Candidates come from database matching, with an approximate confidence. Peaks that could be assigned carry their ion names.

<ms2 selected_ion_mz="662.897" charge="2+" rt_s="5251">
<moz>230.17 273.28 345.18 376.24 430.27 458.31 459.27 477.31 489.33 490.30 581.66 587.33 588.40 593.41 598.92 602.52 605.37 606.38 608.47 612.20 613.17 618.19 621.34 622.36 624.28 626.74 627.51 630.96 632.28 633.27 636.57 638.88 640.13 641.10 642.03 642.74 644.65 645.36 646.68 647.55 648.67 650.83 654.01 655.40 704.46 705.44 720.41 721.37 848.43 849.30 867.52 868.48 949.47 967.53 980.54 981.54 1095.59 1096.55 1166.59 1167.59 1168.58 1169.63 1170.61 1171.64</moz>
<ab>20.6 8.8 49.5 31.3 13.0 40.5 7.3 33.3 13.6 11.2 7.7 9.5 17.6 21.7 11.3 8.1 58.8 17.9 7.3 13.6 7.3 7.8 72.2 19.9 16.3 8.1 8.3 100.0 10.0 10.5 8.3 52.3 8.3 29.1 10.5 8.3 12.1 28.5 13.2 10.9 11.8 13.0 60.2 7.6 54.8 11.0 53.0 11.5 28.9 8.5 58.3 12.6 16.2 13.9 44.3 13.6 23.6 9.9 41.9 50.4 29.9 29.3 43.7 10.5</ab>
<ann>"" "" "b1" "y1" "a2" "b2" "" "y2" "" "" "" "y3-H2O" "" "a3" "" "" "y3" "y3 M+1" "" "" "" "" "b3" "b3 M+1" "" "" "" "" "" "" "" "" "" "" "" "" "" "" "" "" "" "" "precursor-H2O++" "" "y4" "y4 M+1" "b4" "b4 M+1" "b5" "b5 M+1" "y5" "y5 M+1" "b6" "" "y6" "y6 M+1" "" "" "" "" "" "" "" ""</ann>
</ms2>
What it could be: {"(tmt)-DLYVQTK(tmt)": "99%"}
Molecular formula: C55[13C]8H103N11[15N]2O17 | Monoisotopic mass: 1323.7804 Da | Matched intensity: 49% | Cleavages seen: 6 of 6 | Source protein: Arrestin-C (Arr3, Q9EQP6) | Protein positions: 74-80 | Observed mass: 1323.779 Da | Order taken from the database: none

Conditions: Sample species: Mus musculus. Digestion: trypsin. Data were collected with CID fragmentation on Orbitrap Fusion Lumos. Low-resolution MS/MS; allow 0.5 m/z on fragment masses.